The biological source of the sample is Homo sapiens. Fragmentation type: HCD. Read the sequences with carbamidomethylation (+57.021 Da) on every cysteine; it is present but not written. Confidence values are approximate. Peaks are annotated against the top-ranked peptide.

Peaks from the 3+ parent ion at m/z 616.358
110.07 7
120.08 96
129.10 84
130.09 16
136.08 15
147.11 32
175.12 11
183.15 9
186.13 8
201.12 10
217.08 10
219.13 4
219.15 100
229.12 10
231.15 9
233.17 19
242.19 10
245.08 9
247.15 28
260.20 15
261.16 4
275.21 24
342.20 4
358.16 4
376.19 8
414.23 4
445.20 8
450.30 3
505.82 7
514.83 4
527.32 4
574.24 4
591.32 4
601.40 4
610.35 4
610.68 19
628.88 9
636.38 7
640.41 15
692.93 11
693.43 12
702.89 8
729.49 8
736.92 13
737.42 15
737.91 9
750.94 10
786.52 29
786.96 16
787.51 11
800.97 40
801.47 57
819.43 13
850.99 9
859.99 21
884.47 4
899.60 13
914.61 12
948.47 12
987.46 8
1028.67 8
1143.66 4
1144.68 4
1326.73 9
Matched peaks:
| m/z | ion |
|---|---|
| 147.11 | y(1) +K |
| 260.20 | y(2) +L |
| 601.40 | y(5) +DLL |
| 729.49 | y(6) +K |
| 786.52 | y(7) +G |
| 899.60 | y(8) +L |
| 450.30 | y(8) 2+ |
| 514.83 | y(9) 2+ +E |
| 1143.66 | y(10) +D |
| 628.88 | y(11) 2+ +I |
| 736.92 | y(13) 2+ +TD |
| 859.99 | y(15) 2+ +FV |
| 591.32 | b(5) |
| 819.43 | b(7) +ID |
| 948.47 | b(8) +E |
| 737.91 | b(13) 2+ |
| 850.99 | b(15) 2+ +LL |
| 129.10 | y(1)-H2O |
| 130.09 | y(1)-NH3 |
| 242.19 | y(2)-H2O |
| 505.82 | y(9)-H2O 2+ |
| 610.35 | p-H2O 3+ |
| 610.68 | p-NH3 3+ |
| 342.20 | internal DLL |
| 358.16 | internal IDE |
| 445.20 | internal TDID |
| 120.08 | imm F |
| 737.42 | y(13) 2+ M+1 |
Best hit: KFVTDIDELGKDLLLK (99%)
Theoretical neutral mass: 1846.0452 Da
Share of listed intensity explained: 47%
Bonds covered: 12 of 15
Source protein: Cyclin-dependent kinase 6 (CDK6, Q00534)
Protein's organism: Homo sapiens
Observed mass: 1846.052 Da